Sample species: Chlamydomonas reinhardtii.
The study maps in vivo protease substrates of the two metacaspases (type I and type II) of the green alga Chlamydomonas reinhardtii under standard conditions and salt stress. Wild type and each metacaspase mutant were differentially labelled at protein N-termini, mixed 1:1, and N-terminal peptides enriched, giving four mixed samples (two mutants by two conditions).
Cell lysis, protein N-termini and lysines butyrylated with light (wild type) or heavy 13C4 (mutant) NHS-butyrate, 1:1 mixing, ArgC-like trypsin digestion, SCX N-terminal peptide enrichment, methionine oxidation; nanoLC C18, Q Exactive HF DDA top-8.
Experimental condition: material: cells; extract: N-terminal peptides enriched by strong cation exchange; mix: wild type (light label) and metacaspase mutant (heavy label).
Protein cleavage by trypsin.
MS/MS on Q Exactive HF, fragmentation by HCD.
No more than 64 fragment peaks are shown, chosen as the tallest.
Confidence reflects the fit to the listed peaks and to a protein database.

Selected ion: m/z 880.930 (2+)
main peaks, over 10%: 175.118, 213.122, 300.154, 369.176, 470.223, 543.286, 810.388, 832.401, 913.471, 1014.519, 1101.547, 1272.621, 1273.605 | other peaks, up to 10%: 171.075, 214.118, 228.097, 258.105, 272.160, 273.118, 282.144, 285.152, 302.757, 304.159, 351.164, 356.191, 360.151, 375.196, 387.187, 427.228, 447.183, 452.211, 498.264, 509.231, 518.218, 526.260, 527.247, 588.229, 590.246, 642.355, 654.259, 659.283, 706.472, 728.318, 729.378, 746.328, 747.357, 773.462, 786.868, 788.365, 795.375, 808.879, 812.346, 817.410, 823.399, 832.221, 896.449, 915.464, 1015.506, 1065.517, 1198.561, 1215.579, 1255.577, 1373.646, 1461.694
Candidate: AAASSTGNSTPSSVPAAER
Estimated probability: 0.99
Mods: none
Elemental formula: C70H117N23O30
Calculated monoisotopic mass: 1759.8337 Da
Cleavages seen: 13 of 18
Organism: Chlamydomonas reinhardtii
Neutral mass: 1759.845 Da
Specificity: one end was not made by the enzyme
Fragment ions:
mz,ion
175.118,y1 +R
304.159,y2 +E
375.196,y3 +A
543.286,y5 +PA
642.355,y6 +V
729.378,y7 +S
913.471,y9 +PS
1014.519,y10 +T
1101.547,y11 +S
1215.579,y12 +N
1272.621,y13 +G
1373.646,y14 +T
214.118,b3 +AAA
526.260,y5-NH3
896.449,y9-NH3
1198.561,y12-NH3
1255.577,y13-NH3
273.118,internal-TGN
360.151,internal-STGN
369.176,internal-PAAE